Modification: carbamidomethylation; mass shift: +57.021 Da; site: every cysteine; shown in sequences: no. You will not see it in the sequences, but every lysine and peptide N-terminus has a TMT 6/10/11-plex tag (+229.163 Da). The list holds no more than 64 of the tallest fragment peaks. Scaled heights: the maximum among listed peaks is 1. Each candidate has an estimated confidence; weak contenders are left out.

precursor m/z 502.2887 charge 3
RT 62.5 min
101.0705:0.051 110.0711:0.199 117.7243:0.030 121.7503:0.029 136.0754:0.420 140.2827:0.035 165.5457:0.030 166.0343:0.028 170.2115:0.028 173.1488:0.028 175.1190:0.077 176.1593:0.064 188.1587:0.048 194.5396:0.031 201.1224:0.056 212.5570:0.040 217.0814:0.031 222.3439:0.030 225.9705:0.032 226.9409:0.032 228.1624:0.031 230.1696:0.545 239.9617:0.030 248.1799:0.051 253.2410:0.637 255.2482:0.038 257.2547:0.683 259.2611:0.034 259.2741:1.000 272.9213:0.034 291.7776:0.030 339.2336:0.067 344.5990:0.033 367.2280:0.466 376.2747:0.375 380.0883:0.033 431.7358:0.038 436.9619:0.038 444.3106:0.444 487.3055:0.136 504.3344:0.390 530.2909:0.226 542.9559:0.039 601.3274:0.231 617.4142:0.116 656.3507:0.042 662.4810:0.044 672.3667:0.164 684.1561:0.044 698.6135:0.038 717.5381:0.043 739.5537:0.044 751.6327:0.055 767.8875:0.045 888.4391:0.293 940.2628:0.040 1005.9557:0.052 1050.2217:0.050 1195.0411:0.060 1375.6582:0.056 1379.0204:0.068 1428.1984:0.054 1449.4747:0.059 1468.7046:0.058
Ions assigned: tag ion 230.17; b1 367.23; imm Y 136.08; y2 504.33; y1 376.27; b6 888.44; b3 601.33; b2 530.29; imm H 110.07; b4 672.37; y2-NH3 487.31; y3 617.41; a1 339.23; imm Q 101.07
Candidates:
#1 HYAATDIQK - confident, 99%
Chemical formula: C62[13C]8H111N15[15N]2O19
Precursor error: -0.6 ppm
Bonds covered: 7 of 8
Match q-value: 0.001
Protein: Spectrin beta (MGAL_10B013997, A0A8B6ERW8)
Protein positions: 780-788
Taxon: Mytilus galloprovincialis
Observed mass: 1503.844 Da
Order taken from the database: T5-D6

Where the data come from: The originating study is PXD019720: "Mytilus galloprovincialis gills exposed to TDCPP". The biological material was derived from Mytilus galloprovincialis. Sample details: run type: fraction series; material: gills; mixed conditions: control, solvent control (acetone) and TDCPP 10 µg/L at 7 and 28 days; extract: high pH reversed-phase peptide fraction; fraction: fraction 7. Protein cleavage by trypsin. Data were collected on LTQ Orbitrap Elite.